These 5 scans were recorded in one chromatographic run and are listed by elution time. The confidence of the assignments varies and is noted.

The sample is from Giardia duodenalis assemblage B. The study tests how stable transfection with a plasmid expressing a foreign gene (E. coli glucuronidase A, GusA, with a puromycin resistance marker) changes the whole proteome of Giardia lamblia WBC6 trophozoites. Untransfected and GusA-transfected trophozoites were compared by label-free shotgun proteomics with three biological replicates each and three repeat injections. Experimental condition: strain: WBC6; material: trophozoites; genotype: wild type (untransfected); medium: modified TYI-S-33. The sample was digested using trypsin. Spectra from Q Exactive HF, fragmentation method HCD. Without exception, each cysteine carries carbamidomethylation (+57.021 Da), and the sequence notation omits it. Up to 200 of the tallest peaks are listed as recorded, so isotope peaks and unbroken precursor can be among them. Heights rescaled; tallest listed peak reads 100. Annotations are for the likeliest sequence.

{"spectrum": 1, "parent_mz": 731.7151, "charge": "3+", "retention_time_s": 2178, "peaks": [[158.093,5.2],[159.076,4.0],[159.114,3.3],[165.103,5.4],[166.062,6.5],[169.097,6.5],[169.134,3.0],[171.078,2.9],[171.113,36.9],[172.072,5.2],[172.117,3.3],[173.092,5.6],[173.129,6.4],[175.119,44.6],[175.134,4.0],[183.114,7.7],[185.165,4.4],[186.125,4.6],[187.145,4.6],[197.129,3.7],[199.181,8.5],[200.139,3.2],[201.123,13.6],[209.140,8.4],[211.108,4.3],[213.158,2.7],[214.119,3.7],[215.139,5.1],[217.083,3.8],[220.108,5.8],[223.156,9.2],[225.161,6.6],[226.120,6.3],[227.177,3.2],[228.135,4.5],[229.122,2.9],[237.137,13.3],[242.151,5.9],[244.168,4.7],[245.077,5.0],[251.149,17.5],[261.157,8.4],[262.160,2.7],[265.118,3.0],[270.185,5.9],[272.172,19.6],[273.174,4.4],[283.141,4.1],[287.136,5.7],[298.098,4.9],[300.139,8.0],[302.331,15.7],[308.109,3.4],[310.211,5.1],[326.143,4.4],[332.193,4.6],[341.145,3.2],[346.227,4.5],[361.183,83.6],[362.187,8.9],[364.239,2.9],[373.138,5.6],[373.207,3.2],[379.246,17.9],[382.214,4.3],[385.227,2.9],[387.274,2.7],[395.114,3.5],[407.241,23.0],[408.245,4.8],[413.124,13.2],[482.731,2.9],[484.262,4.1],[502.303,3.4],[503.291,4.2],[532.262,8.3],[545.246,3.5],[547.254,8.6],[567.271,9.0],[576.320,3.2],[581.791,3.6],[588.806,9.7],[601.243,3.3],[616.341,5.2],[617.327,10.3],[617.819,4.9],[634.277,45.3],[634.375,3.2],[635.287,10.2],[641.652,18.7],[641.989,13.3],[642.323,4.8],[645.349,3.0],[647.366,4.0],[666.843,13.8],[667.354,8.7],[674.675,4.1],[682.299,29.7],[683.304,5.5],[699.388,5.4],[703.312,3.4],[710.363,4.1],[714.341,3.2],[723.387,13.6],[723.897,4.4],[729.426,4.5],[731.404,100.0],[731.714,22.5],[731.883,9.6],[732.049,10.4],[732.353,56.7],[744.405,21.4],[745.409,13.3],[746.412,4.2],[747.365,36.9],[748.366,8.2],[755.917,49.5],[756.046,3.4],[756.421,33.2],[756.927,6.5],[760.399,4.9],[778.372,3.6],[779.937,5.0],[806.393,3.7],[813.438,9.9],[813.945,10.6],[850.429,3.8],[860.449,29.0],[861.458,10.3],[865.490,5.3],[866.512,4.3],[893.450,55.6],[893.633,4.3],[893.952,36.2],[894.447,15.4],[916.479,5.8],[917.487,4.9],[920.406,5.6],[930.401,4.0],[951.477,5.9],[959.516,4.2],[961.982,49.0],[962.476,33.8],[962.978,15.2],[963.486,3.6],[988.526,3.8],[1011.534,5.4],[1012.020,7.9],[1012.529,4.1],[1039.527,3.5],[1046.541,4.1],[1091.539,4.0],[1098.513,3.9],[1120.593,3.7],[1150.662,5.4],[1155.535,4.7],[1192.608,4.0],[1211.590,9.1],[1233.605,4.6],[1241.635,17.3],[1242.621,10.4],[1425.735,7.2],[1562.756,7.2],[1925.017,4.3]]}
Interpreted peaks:
y(1): 175.119
y(3): 361.183
y(5): 547.254
y(6): 634.277
y(7): 747.365
y(8): 860.449
y(9): 959.516
y(12): 1241.635
y(13)^2+: 699.388
y(14)^2+: 755.917
y(15)^2+: 813.438
y(16)^2+: 893.450
y(17)^2+: 961.982
y(17)^3+: 641.652
y(18)^3+: 674.675
b(2): 171.113
b(3): 270.185
b(4): 407.241
b(5): 567.271
b(6): 682.299
b(8): 951.477
b(11): 1233.605
b(12)^2+: 666.843
b(13)^2+: 723.387
b(14)^2+: 779.937
b(17)^2+: 916.479
y(1)-17: 158.093
y(2)-17: 287.136
y(5)-18^2+: 265.118
a(4): 379.246
SA internal: 159.076
PA internal: 169.097
IS-28 internal: 173.129
IS-18 internal: 183.114
LV-28 internal: 185.165
NV-28 internal: 186.125
LI-28 internal: 199.181
IS internal: 201.123
VH-28 internal: 209.140
LV internal: 213.158
NV internal: 214.119
LI internal: 227.177
VH internal: 237.137
PAN internal: 283.141
HC internal: 298.098
ADGE internal: 373.138
HCD internal: 413.124
b(2) iso1: 172.117
y(3) iso1: 362.187
b(4) iso1: 408.245
y(17)^3+ iso1: 641.989
y(17)^3+ iso2: 642.323
b(6) iso1: 683.304
y(7) iso1: 748.366
y(14)^2+ iso1: 756.421
y(14)^2+ iso2: 756.927
y(15)^2+ iso1: 813.945
y(8) iso1: 861.458
y(16)^2+ iso1: 893.952
y(16)^2+ iso2: 894.447
y(17)^2+ iso1: 962.476
y(17)^2+ iso2: 962.978
y(17)^2+ iso3: 963.486
Likeliest peptide: GLVHCDLRPANVLISADGER picked at isotope +1
Probability: 0.99
Close rivals: -
Formula: C92H154N30O30S; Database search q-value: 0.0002; Residues whose order the peaks leave open: G1-L2, P9-N11, A16-D17, G18-E19

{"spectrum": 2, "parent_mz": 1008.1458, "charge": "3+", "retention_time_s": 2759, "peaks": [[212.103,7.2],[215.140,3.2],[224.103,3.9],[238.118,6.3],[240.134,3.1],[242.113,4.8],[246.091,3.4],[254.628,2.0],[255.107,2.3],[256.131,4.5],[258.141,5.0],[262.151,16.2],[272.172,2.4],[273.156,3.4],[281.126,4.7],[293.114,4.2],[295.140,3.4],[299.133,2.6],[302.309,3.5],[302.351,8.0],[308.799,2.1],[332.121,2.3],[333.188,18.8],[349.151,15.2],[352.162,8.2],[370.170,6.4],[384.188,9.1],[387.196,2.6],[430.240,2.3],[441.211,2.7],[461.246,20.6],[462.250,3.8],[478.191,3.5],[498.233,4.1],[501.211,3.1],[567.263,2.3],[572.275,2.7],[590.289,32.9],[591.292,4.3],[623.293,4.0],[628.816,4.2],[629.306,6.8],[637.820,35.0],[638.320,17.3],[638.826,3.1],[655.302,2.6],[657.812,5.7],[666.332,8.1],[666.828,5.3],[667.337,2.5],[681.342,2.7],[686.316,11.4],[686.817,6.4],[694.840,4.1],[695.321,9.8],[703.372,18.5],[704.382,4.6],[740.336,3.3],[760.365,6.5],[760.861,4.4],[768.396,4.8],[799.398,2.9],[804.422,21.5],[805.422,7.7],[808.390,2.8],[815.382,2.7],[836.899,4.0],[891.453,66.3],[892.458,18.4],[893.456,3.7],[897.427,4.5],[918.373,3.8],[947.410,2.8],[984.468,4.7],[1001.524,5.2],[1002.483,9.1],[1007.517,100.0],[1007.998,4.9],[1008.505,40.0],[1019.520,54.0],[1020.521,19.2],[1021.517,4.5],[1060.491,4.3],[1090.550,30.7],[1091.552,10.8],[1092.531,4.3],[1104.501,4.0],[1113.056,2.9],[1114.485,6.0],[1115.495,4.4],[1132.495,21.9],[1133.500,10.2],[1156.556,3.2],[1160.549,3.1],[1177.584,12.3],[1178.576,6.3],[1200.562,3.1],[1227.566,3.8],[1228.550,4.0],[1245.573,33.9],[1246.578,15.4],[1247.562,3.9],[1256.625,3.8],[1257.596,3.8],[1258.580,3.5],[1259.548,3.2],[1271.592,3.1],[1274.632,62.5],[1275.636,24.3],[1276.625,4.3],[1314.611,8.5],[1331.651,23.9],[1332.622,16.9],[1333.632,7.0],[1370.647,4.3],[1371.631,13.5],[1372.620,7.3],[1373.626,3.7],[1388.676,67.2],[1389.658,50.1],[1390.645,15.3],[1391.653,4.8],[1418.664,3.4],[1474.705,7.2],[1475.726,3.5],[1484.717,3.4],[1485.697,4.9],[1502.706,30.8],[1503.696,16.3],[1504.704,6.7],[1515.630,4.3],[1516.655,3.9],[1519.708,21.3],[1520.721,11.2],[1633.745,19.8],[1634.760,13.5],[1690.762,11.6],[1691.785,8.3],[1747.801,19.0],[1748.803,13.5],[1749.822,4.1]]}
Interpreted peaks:
y(2): 262.151
y(3): 333.188
y(4): 461.246
y(5): 590.289
y(6): 703.372
y(7): 804.422
y(8): 891.453
y(9): 1019.520
y(10): 1090.550
y(11): 1177.584
y(12): 1274.632
y(12)^2+: 637.820
y(13): 1331.651
y(13)^2+: 666.332
y(14): 1388.676
y(14)^2+: 694.840
y(15): 1519.708
y(15)^2+: 760.365
y(27)^2+: 1418.664
b(3): 349.151
b(4): 478.191
b(8): 918.373
b(10): 1132.495
b(11): 1245.573
b(11)^2+: 623.293
b(12): 1332.622
b(13)^2+: 695.321
b(14): 1502.706
b(15): 1633.745
b(16): 1690.762
b(17): 1747.801
y(5)-18: 572.275
y(9)-17: 1002.483
y(11)-17: 1160.549
y(12)-18: 1256.625
y(12)-17: 1257.596
y(12)-18^2+: 628.816
y(12)-17^2+: 629.306
y(14)-18: 1370.647
b(3)-17: 332.121
b(9)-18^2+: 501.211
b(10)-18: 1114.485
b(11)-18: 1227.566
b(11)-17: 1228.550
b(12)-18: 1314.611
b(12)-18^2+: 657.812
b(13)-18: 1371.631
b(13)-18^2+: 686.316
b(14)-18: 1484.717
b(14)-17: 1485.697
b(16)-18^2+: 836.899
a(10): 1104.501
GGP internal: 212.103
TL internal: 215.140
GPS-18 internal: 224.103
PSA-18 internal: 238.118
GPS internal: 242.113
MGG internal: 246.091
PSA internal: 256.131
YE internal: 293.114
GGPS internal: 299.133
PSAQ internal: 384.188
y(4) iso1: 462.250
y(5) iso1: 591.292
y(12)^2+ iso1: 638.320
y(12)^2+ iso2: 638.826
y(13)^2+ iso1: 666.828
b(13)-18^2+ iso1: 686.817
y(15)^2+ iso1: 760.861
y(7) iso1: 805.422
y(8) iso1: 892.458
y(8) iso2: 893.456
y(9) iso1: 1020.521
y(9) iso2: 1021.517
y(10) iso1: 1091.552
b(10)-18 iso1: 1115.495
b(10) iso1: 1133.500
b(11) iso1: 1246.578
y(12) iso1: 1275.636
b(12) iso1: 1333.632
b(14) iso1: 1503.696
b(14) iso2: 1504.704
y(15) iso1: 1520.721
b(15) iso1: 1634.760
b(17) iso1: 1748.803
Likeliest peptide: NAYESTDHTLLSGLMGGPSAQSTLEQASR picked at isotope +1
Probability: 0.99
Close rivals: -
Formula: C125H201N37O48S; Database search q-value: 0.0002; Residues whose order the peaks leave open: N1-A2, S5-H8, T9-L10, S28-R29

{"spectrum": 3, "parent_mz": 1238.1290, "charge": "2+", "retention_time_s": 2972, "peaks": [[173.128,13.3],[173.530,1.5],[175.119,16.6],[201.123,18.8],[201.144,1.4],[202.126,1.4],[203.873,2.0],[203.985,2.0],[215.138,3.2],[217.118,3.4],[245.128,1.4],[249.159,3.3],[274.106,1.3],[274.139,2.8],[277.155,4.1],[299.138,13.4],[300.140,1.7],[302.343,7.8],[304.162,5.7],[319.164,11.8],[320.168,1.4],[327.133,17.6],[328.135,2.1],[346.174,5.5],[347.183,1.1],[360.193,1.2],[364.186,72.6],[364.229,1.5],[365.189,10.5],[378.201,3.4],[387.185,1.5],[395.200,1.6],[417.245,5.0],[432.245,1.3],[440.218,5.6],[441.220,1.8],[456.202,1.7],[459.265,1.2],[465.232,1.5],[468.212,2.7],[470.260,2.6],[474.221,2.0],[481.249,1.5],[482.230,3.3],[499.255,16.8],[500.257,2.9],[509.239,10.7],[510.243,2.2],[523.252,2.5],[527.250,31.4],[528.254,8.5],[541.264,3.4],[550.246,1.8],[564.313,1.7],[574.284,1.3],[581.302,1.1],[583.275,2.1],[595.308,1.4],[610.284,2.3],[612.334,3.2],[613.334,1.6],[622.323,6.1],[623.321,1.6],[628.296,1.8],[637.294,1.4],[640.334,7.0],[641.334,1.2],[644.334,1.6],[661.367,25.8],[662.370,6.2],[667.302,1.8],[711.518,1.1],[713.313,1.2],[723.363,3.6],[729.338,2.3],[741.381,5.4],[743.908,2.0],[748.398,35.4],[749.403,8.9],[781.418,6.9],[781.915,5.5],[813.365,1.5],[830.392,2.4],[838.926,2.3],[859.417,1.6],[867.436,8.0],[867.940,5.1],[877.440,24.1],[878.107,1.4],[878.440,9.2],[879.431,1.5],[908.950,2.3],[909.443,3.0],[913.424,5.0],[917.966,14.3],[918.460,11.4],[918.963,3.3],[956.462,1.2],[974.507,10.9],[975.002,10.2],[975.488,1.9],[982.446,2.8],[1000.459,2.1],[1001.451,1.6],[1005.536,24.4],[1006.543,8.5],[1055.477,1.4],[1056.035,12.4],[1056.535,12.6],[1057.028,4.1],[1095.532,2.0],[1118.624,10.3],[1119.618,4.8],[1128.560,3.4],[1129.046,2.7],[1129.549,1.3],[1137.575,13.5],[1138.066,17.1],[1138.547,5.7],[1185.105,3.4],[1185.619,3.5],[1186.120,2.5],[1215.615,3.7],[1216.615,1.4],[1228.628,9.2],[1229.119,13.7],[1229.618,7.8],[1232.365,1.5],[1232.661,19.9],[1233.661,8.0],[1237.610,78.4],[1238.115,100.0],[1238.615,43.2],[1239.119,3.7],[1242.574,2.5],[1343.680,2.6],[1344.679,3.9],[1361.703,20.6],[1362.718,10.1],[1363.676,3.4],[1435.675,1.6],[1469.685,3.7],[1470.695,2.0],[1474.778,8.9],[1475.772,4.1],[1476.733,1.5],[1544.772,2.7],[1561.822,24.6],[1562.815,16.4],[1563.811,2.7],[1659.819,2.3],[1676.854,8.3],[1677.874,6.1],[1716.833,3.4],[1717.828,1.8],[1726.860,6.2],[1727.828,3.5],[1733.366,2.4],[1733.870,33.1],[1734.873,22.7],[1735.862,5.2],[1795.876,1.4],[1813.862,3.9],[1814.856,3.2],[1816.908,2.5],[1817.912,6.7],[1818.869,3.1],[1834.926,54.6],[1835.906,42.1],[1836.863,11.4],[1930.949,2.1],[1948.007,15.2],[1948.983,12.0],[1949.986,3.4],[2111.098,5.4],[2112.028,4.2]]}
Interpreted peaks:
y(1): 175.119
y(2): 304.162
y(3): 417.245
y(4): 564.313
y(5): 661.367
y(6): 748.398
y(7): 877.440
y(8): 1005.536
y(9): 1118.624
y(10): 1232.661
y(11): 1361.703
y(12): 1474.778
y(13): 1561.822
y(13)^2+: 781.418
y(14): 1676.854
y(14)^2+: 838.926
y(15): 1733.870
y(15)^2+: 867.436
y(16): 1834.926
y(16)^2+: 917.966
y(17): 1948.007
y(17)^2+: 974.507
y(18)^2+: 1056.035
y(19)^2+: 1137.575
b(2): 201.123
b(3): 364.186
b(4): 527.250
b(5): 640.334
b(6): 741.381
b(8): 913.424
b(9): 1000.459
b(15): 1726.860
y(5)-17: 644.334
y(11)-17: 1344.679
y(14)-17: 1659.819
y(15)-17: 1716.833
y(16)-18: 1816.908
y(16)-18^2+: 908.950
y(16)-17^2+: 909.443
y(19)-18^2+: 1128.560
y(19)-17^2+: 1129.046
y(20)-18^2+: 1185.105
b(3)-18: 346.174
b(4)-18: 509.239
b(5)-18: 622.323
b(6)-18: 723.363
b(9)-18: 982.446
b(10)-18: 1095.532
b(16)-18: 1795.876
a(2): 173.128
a(4): 499.255
a(5): 612.334
parent-18^2+: 1228.628
IT internal: 215.138
PF internal: 245.128
IY-28 internal: 249.159
TGD internal: 274.106
IY internal: 277.155
YY-28 internal: 299.138
YY internal: 327.133
YIT-18 internal: 360.193
YIT internal: 378.201
ITGD internal: 387.185
IYY internal: 440.218
LENL internal: 470.260
YYIT internal: 541.264
b(2) iso1: 202.126
YY-28 internal iso1: 300.140
YY internal iso1: 328.135
b(3) iso1: 365.189
IYY internal iso1: 441.220
a(4) iso1: 500.257
b(4)-18 iso1: 510.243
b(4) iso1: 528.254
a(5) iso1: 613.334
b(5)-18 iso1: 623.321
b(5) iso1: 641.334
y(5) iso1: 662.370
y(6) iso1: 749.403
y(13)^2+ iso1: 781.915
y(15)^2+ iso1: 867.940
y(7) iso1: 878.440
y(16)^2+ iso1: 918.460
y(16)^2+ iso2: 918.963
y(17)^2+ iso1: 975.002
y(8) iso1: 1006.543
y(18)^2+ iso1: 1056.535
y(18)^2+ iso2: 1057.028
y(9) iso1: 1119.618
y(19)-17^2+ iso1: 1129.549
parent-18^2+ iso1: 1229.119
parent-18^2+ iso2: 1229.618
y(10) iso1: 1233.661
y(11) iso1: 1362.718
y(12) iso1: 1475.772
y(13) iso1: 1562.815
y(13) iso2: 1563.811
y(15)-17 iso1: 1717.828
y(15) iso1: 1734.873
y(15) iso2: 1735.862
y(16)-18 iso1: 1817.912
Likeliest peptide: SIYYITGDSLENLKESPFLER picked at isotope +1
Probability: 0.99
Close rivals: -
Formula: C112H172N26O37; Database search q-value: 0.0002; Organism: Giardia duodenalis; Residues whose order the peaks leave open: S1-I2

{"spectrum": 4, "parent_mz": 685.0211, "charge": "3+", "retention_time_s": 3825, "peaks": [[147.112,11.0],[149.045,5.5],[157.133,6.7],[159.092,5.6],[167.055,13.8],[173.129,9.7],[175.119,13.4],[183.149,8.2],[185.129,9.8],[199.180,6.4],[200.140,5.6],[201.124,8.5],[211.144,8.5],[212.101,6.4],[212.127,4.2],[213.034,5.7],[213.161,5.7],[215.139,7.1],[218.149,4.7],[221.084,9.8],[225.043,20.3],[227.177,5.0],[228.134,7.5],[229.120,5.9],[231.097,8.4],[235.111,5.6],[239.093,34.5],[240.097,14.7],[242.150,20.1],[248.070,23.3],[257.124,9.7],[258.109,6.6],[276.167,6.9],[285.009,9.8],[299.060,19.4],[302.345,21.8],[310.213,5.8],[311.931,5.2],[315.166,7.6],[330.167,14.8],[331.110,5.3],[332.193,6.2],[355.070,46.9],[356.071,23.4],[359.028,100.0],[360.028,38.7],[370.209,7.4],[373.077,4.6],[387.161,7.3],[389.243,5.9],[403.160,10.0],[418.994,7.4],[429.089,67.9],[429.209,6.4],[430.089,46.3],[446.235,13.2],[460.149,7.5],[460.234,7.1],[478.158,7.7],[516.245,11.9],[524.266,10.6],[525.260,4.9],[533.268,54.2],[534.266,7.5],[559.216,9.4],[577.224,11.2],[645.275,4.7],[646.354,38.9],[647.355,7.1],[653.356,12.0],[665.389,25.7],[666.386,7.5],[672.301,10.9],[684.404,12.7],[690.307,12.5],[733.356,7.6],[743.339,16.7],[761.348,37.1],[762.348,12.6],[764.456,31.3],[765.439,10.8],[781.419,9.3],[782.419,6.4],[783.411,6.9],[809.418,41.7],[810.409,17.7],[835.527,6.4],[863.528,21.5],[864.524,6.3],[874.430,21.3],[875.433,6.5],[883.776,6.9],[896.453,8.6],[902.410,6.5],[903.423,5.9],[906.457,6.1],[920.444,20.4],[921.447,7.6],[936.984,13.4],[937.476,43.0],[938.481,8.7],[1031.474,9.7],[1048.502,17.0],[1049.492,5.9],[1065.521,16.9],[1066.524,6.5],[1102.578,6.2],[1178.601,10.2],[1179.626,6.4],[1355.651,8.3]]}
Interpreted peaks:
y(1): 147.112
y(2): 218.149
y(3): 332.193
y(4): 446.235
y(5): 533.268
y(6): 646.354
y(7): 809.418
y(8): 937.476
y(9): 1065.521
y(10): 1178.601
b(2): 248.070
b(4): 478.158
b(5): 577.224
b(6): 690.307
b(7): 761.348
b(8): 874.430
y(2)-18: 200.140
y(2)-17: 201.124
y(3)-17: 315.166
y(4)-17: 429.209
y(5)-17: 516.245
y(8)-17: 920.444
y(8)-18^2+: 460.234
y(9)-17: 1048.502
y(9)-18^2+: 524.266
b(3)-18: 331.110
b(4)-18: 460.149
b(5)-18: 559.216
b(6)-18: 672.301
b(7)-18: 743.339
a(7): 733.356
TEV internal: 330.167
LQQ internal: 370.209
SNNA internal: 387.161
y(6) iso1: 647.355
b(7) iso1: 762.348
b(8) iso1: 875.433
y(8)-17 iso1: 921.447
y(8) iso1: 938.481
y(9) iso1: 1066.524
Likeliest peptide: SCTEVLAILQQYLSNNAK picked at isotope +1
Probability: 0.99
Close rivals: -
Formula: C88H146N24O30S; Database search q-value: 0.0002; Residues whose order the peaks leave open: S1-C2, T3-E4

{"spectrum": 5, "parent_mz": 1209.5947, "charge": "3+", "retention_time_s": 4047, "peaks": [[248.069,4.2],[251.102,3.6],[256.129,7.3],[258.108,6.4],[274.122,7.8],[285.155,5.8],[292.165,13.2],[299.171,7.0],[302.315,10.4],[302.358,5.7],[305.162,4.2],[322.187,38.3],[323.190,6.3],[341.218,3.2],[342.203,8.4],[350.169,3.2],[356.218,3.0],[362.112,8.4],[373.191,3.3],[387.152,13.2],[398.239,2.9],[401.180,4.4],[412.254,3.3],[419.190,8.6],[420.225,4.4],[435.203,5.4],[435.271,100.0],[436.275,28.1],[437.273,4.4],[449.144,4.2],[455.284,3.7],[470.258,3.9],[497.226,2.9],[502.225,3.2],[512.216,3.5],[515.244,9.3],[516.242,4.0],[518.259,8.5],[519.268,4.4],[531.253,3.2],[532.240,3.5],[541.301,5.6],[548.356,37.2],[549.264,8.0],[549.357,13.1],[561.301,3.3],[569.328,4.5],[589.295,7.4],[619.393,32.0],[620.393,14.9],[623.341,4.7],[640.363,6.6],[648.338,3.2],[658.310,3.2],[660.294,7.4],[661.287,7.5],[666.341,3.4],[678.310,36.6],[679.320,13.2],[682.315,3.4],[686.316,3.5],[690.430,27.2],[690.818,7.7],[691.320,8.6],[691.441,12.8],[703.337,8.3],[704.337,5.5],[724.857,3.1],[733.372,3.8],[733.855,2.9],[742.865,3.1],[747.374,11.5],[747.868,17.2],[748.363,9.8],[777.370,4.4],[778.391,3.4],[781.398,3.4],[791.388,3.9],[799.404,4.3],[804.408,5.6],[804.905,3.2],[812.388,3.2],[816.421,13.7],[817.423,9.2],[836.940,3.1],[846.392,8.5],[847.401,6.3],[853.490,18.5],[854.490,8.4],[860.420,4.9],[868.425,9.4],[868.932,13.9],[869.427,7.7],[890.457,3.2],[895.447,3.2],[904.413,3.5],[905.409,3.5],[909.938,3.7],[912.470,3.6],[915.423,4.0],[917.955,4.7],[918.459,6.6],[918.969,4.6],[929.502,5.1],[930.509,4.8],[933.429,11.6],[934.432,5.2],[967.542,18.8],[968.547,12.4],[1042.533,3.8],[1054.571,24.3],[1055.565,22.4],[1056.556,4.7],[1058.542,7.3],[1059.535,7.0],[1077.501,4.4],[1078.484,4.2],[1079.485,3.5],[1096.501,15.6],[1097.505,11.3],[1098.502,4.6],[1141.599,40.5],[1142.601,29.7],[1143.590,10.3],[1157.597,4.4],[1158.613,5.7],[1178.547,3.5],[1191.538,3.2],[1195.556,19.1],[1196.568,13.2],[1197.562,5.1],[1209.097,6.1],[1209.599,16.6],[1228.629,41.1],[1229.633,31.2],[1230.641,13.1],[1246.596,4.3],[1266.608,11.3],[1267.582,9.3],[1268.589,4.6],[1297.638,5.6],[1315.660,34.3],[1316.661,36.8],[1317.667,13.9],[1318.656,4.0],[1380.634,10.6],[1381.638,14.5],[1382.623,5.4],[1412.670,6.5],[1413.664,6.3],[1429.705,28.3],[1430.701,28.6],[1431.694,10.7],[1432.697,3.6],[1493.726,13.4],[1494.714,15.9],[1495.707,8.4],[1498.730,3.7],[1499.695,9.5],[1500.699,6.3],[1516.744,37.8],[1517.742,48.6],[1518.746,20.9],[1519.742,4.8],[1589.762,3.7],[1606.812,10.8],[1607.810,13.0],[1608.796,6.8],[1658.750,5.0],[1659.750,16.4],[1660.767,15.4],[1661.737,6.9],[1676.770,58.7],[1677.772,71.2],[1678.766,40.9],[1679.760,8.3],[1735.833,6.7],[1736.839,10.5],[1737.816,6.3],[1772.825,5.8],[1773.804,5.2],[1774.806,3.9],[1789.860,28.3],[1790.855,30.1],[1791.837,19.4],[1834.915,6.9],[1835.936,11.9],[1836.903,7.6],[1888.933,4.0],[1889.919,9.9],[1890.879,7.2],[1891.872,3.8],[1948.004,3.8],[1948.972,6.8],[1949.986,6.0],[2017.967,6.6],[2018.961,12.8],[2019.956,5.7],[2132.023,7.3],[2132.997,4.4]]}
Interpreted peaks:
y(2): 322.187
y(3): 435.271
y(4): 548.356
y(5): 619.393
y(6): 690.430
y(7): 853.490
y(8): 967.542
y(9): 1054.571
y(10): 1141.599
y(11): 1228.629
y(12): 1315.660
y(13): 1429.705
y(14): 1516.744
y(15): 1676.770
y(16): 1789.860
y(16)^2+: 895.447
y(17): 1888.933
y(18): 2017.967
b(2): 292.165
b(3): 420.225
b(4): 549.264
b(5): 678.310
b(7): 846.392
b(8): 933.429
b(9): 1096.501
b(10): 1195.556
b(11): 1266.608
b(12): 1381.638
b(12)^2+: 691.320
b(13): 1494.714
b(13)^2+: 747.868
b(14): 1607.810
b(14)^2+: 804.408
b(15): 1736.839
b(15)^2+: 868.932
b(16): 1835.936
b(16)^2+: 918.459
b(17): 1948.972
y(2)-17: 305.162
y(12)-18: 1297.638
y(13)-17: 1412.670
y(14)-18: 1498.730
y(14)-17: 1499.695
y(15)-18: 1658.750
y(15)-17: 1659.750
y(16)-17: 1772.825
b(4)-18: 531.253
b(4)-17: 532.240
b(5)-18: 660.294
b(5)-17: 661.287
b(8)-18: 915.423
b(9)-18: 1078.484
b(10)-17: 1178.547
b(12)-18^2+: 682.315
b(14)-18: 1589.762
b(15)-17^2+: 860.420
b(16)-17^2+: 909.938
CS internal: 248.069
SY internal: 251.102
PAS internal: 256.129
QE internal: 258.108
IC internal: 274.122
N[+0.9840]II internal: 342.203
SYV internal: 350.169
IIE internal: 356.218
CSN internal: 362.112
VIC internal: 373.191
QEE internal: 387.152
PASY internal: 419.190
CSNS internal: 449.144
IIEV internal: 455.284
KQEE internal: 515.244
PASYV internal: 518.259
PASYVA internal: 589.295
y(2) iso1: 323.190
y(3) iso1: 436.275
KQEE internal iso1: 516.242
y(4) iso1: 549.357
y(5) iso1: 620.393
b(5) iso1: 679.320
b(14)^2+ iso1: 804.905
b(7) iso1: 847.401
y(7) iso1: 854.490
b(15)^2+ iso1: 869.427
b(8) iso1: 934.432
y(8) iso1: 968.547
y(9) iso1: 1055.565
b(9)-18 iso1: 1079.485
b(9) iso1: 1097.505
b(9) iso2: 1098.502
y(10) iso1: 1142.601
b(10) iso1: 1196.568
b(10) iso2: 1197.562
y(11) iso1: 1229.633
y(11) iso2: 1230.641
y(12) iso1: 1316.661
y(12) iso2: 1317.667
y(13)-17 iso1: 1413.664
y(13) iso1: 1430.701
y(13) iso2: 1431.694
y(13) iso3: 1432.697
b(13) iso1: 1495.707
y(14)-17 iso1: 1500.699
y(14) iso1: 1517.742
y(14) iso2: 1518.746
y(14) iso3: 1519.742
y(15) iso1: 1677.772
y(15) iso2: 1678.766
y(15) iso3: 1679.760
y(16) iso1: 1790.855
b(17) iso1: 1949.986
y(18) iso1: 2018.961
y(18) iso2: 2019.956
Likeliest peptide: YKQEEPASYVAN[+0.9840]IIEVICSNSSSSNYAAILFR picked at isotope +2
Probability: 0.75
Close rivals: YKQEEPASYVANIIEVICSNSSSSNYAAILFR picked at isotope +3 (0.15)